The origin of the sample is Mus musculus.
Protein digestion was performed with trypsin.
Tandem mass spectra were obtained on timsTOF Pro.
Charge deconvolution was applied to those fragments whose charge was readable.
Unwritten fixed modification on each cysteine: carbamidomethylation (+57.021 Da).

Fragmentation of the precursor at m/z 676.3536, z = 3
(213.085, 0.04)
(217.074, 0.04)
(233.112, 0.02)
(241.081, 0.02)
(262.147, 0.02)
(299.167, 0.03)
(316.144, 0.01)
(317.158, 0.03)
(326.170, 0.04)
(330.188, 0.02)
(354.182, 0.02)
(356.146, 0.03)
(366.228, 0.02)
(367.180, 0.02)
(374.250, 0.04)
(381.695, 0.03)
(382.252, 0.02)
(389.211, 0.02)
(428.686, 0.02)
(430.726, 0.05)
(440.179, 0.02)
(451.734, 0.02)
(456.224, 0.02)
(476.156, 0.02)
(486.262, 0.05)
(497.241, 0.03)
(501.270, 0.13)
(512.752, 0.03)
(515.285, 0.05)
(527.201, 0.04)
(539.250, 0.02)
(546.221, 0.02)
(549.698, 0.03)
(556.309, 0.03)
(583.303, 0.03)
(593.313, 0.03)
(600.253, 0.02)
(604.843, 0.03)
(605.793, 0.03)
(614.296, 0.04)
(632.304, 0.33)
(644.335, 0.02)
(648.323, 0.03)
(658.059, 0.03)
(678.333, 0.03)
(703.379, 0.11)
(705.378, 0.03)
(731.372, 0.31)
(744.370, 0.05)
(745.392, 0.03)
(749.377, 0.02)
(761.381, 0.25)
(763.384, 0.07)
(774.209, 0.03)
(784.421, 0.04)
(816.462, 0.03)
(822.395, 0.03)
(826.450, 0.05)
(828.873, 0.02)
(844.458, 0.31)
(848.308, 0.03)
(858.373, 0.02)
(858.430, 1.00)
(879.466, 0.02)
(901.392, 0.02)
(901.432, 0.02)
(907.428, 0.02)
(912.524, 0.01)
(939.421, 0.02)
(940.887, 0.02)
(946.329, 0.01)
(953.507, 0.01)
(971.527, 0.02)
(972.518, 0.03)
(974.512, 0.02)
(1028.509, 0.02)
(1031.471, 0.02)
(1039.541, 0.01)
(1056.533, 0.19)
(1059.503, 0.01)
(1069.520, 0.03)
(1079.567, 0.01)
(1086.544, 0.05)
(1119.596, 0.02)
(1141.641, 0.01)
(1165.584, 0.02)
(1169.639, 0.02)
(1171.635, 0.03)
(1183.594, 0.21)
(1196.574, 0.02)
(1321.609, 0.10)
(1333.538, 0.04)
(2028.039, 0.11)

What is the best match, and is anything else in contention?
KGESVMVLPDLPEEEAKR (firm, 99%)

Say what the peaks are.
* 213.085 = int(PD)
* 326.170 = int(LPD)
* 356.146 = int(PEE)
* 374.250 = y3
* 486.262 = y8^2
* 501.270 = b5
* 583.303 = y10-H2O^2
* 614.296 = b6-H2O
* 632.304 = b6
* 703.379 = a7
* 731.372 = b7
* 761.381 = y6
* 816.462 = a8
* 826.450 = b8-H2O
* 844.458 = b8
* 858.430 = y7
* 953.507 = y8-H2O
* 971.527 = y8
* 1056.533 = b10
* 1069.520 = y9-NH3
* 1086.544 = y9
* 1165.584 = y10-H2O
* 1169.639 = b11
* 1183.594 = y10

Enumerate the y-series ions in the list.
y3, y6, y7, y8, y9 and y10.

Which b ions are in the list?
b5, b6, b7, b8, b10 and b11.

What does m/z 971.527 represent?
The annotation at m/z 971.527 is y8, which stands for the last 8 residues (LPEEEAKR), charge 1+.